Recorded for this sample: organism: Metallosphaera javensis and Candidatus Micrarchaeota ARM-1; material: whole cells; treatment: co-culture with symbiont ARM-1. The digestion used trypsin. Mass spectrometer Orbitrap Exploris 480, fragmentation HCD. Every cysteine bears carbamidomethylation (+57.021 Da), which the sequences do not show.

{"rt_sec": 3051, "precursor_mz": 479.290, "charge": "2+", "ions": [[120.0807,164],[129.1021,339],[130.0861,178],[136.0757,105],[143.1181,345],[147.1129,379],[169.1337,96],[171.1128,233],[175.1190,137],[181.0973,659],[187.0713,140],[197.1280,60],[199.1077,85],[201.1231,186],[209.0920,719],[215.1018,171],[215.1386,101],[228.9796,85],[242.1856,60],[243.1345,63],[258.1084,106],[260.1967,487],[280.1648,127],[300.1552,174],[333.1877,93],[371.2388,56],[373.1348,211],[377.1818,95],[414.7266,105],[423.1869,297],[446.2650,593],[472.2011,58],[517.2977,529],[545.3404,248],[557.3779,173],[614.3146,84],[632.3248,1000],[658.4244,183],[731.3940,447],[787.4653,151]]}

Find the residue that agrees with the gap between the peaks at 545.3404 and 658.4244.
The residue mass of leucine or isoleucine (L/I) is 113.0841, which matches the gap of 113.0840.

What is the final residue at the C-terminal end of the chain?
R, that is, arginine.

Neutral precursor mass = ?
Evaluating 2 × (m/z − 1.00728) gives 956.565 Da.

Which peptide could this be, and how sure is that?
1. GLELVLTGR - 0.99

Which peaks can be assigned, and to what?
143.1181 (a2); 171.1128 (b2); 175.1190 (y1); 300.1552 (b3); 333.1877 (y3); 545.3404 (y5); 658.4244 (y6); 787.4653 (y7)